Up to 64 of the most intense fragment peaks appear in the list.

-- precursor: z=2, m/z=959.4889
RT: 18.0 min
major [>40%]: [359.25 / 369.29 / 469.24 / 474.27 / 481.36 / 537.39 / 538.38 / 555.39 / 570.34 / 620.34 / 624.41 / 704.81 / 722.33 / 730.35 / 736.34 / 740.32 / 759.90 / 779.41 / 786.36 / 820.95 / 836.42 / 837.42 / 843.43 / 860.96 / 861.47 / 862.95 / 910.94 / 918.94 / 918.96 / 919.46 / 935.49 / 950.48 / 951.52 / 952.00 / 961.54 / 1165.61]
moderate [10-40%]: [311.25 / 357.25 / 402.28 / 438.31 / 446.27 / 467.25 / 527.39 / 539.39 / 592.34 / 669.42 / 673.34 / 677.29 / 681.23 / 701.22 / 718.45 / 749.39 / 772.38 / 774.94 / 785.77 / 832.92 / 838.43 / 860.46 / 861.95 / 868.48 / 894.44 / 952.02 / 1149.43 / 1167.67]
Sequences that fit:
1. VVLGSVNQWVSESSSSPR, 0.99
Modifications: none | Mass error: +2.1 ppm | Matched intensity: 21% | Bond coverage: 10 of 17 | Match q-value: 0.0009 | Source protein: Protein PET10 (PET10, P36139) | Location: 51-68 | Neutral mass: 1916.963 Da | Peptide ends: one end was not made by the enzyme | Order taken from the database: L3-G4, S5-V6, Q8-W9, S16-R18
Peaks accounted for: y3 (359.25); b4 (369.29); b5-H2O (438.31); y4 (446.27); b6-H2O (537.39); b6 (555.39); y6 (620.34); b7 (669.42); y7 (749.39); y8 (836.42); y16^2 (860.46); y9 (935.49); prec-H2O^2 (950.48)

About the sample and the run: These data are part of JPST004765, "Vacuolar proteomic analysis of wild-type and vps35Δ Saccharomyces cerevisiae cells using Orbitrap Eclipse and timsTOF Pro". The material is from Saccharomyces cerevisiae. Protease: trypsin. Fragment tolerance: 0.5 m/z.